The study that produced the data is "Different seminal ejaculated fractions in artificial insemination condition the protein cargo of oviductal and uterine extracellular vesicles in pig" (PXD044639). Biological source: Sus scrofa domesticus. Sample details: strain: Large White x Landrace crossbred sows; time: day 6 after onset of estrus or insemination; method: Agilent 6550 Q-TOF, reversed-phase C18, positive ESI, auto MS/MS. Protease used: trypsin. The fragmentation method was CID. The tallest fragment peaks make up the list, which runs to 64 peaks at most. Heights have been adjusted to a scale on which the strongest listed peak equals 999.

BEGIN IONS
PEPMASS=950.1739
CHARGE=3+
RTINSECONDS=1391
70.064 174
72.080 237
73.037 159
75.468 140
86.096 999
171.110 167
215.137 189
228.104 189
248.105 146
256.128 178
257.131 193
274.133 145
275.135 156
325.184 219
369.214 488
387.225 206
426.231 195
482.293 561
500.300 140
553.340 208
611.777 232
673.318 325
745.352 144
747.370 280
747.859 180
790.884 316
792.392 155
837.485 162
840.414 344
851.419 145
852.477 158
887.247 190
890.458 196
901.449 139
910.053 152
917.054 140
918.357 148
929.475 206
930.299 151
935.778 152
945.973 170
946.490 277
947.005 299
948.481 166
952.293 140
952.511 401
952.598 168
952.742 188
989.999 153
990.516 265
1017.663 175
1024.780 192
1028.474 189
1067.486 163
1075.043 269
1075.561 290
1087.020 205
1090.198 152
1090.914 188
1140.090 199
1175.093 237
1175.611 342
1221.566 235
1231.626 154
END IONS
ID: TATLLAEGLSLVVSPESIHSVAPENEGK (0.90)
Calculated mass: 2847.4866 Da | Cleavages seen: 9 of 27 | Residues whose order the peaks leave open: T1-L4, A6-E7, G8-L9, L11-V12, P15-A22, P23-K28
Fragment ions:
70.06: P immonium
72.08: V immonium
86.10: L/I immonium
215.14: internal TL
256.13: b3-H2O
369.21: b4-H2O
387.23: b4
482.29: b5-H2O
500.30: b5
553.34: b6-H2O
673.32: y6
747.37: y14(2+)
790.88: y15(2+)
840.41: y16(2+)
852.48: b9-H2O
946.49: y18(2+)
990.00: y19(2+)
1075.04: y21(2+)
1175.09: y23(2+)
1231.63: y24(2+)